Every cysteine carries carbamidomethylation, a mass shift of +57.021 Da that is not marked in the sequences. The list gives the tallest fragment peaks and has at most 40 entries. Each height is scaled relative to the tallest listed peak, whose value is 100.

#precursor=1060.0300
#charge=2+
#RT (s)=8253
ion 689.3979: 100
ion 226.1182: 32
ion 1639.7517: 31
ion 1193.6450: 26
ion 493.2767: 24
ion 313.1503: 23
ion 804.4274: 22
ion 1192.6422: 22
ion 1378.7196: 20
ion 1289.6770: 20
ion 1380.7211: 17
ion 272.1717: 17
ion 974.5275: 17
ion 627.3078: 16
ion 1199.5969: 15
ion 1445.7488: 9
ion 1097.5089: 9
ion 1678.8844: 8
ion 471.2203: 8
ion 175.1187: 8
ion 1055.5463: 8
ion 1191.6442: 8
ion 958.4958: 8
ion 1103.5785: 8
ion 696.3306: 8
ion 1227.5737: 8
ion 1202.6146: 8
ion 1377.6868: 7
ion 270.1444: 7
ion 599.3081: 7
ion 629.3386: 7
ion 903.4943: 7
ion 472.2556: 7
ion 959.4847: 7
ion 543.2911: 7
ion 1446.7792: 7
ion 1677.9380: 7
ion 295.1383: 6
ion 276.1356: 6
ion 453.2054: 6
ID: AMPQSGTGVSVEAVDPVFQAK isolated at M+1
Certainty: probable, 90%
Formula: C92H148N24O31S
Calculated monoisotopic mass: 2117.0463 Da
Matched intensity: 45%
Backbone bonds with an ion: 9 of 20
Protein match: 26S proteasome non-ATPase regulatory subunit 14 (PSMD14, O00487)
Taxon: Homo sapiens
Peak assignments: 295.1383 = int. PQS-H2O, 313.1503 = int. PQS, 471.2203 = int. PQSGT, 472.2556 = int. PVFQ, 493.2767 = y4, 543.2911 = y10-H2O^2+, 689.3979 = y6, 804.4274 = y7, 903.4943 = y8, 958.4958 = y19^2+, 974.5275 = y9, 1103.5785 = y10, 1289.6770 = y12, 1445.7488 = y14

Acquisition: Sample: Homo sapiens. The sample: material: colon mucosa biopsy (sigmoid); clinical group: ulcerative colitis (non-inflamed tissue); method: nanoLC C18, Q Exactive Plus, positive DDA, label-free. The method of fragmentation was HCD.